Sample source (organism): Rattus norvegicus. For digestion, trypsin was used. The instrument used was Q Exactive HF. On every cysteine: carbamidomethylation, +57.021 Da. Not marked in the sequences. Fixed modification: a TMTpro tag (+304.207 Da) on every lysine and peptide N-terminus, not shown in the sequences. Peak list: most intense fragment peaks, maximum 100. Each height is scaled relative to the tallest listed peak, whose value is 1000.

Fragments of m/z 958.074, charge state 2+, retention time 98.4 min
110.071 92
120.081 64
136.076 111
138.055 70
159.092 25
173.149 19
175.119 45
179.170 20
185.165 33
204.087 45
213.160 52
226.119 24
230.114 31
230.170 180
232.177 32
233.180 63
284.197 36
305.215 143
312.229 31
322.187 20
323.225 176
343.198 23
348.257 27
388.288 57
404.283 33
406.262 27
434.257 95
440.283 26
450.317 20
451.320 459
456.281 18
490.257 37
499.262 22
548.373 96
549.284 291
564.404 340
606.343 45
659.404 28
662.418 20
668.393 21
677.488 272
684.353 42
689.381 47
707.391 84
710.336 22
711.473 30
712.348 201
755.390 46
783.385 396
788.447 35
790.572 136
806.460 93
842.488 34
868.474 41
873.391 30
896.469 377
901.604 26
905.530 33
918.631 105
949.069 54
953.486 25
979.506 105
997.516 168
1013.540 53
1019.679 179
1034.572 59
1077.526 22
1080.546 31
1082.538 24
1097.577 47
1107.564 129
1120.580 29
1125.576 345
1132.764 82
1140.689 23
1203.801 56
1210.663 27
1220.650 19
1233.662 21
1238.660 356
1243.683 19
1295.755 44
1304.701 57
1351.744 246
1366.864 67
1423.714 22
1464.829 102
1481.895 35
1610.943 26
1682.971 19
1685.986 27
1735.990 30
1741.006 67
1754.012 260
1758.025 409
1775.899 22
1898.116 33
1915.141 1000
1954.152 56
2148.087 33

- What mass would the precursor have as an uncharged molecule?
  Taking the proton mass 1.00728 off the m/z and then multiplying by 2 gives 1914.133 Da.

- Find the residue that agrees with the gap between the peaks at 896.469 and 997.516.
  Gap 101.047: threonine (T), residue mass 101.048.

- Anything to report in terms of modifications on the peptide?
  No.

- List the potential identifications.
  EDYALTQIILK
Confidence: very strong, 99%

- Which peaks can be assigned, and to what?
  precursor: 1915.141
y1: 451.320
b4: 783.385
b5: 896.469
b8: 1238.660
b7: 1125.576
y2: 564.404
b2: 549.284
y3: 677.488
b9: 1351.744
b3: 712.348
y6: 1019.679
b6: 997.516
tag ion: 305.215
y4: 790.572
b7-H2O: 1107.564
Imm-Y: 136.076
b6-H2O: 979.506
y5: 918.631
b10: 1464.829
b1: 434.257
y7: 1132.764
y9: 1366.864
y8: 1203.801
precursor-H2O 2+: 949.069
a7: 1097.577
a4: 755.390
a3: 684.353
a5: 868.474
y10: 1481.895
int TQ: 230.114
a1: 406.262
a8: 1210.663
y5-NH3: 901.604
int LTQ: 343.198
b8-H2O: 1220.650
int LTQI: 456.281

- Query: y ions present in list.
  y1, y2, y3, y4, y5, y6, y7, y8, y9 and y10.

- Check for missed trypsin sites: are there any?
  No site was missed.

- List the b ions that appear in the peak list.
  b1, b2, b3, b4, b5, b6, b7, b8, b9 and b10.